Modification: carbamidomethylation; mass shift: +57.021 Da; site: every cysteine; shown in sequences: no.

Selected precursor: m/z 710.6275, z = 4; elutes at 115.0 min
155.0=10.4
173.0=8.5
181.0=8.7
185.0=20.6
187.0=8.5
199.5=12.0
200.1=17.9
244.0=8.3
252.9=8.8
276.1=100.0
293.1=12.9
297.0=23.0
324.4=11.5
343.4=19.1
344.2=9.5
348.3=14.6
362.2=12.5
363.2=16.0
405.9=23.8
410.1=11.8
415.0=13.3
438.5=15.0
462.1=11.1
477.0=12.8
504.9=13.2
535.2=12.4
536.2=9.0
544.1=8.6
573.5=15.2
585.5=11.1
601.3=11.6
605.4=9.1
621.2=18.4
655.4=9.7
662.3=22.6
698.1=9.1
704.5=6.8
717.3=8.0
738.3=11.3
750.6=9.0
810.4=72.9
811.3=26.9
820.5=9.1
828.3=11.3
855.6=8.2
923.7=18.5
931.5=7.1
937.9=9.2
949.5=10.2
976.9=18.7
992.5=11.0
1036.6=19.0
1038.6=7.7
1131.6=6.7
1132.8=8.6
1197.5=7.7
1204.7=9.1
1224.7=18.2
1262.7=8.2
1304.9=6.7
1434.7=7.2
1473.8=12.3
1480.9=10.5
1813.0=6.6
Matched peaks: y2 (276.1), y5 (585.5), y8 (810.4), y8++ (405.9), y10 (1036.6), y12 (1224.7), b2 (200.1), b6 (655.4), b8 (855.6), b9++ (477.0), b7-H2O (750.6), b17-H2O++ or b17-NH3++ (828.3), y9 or y27+++ (923.7), y8 isotope (811.3)
Peptide call: AQENVLLSPHGVASVLGMLLPGAHGDTR
Estimated confidence: 0.90
Other possibilities: nothing close
Formula: C123H203N37O38S; Calculated monoisotopic mass: 2838.4810 Da; Matched intensity: 39%; Backbone bonds with an ion: 9 of 27; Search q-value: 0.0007; Organism: Danio rerio; Observed mass: 2838.481 Da; Order taken from the database: A1-Q2, E3-L6, L7-S8, H10-L16, G17-M18, P21-A23, H24-D26, T27-R28

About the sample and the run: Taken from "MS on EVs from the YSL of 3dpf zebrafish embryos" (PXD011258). The sample derives from Danio rerio. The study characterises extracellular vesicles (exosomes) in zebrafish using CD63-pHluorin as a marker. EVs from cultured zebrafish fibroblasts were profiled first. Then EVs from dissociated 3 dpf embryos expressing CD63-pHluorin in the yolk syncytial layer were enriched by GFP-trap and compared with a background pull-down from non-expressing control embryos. The proteins underwent trypsin digestion. Acquired on LTQ Orbitrap with HCD. Expect fragment mass errors of up to 0.5 m/z.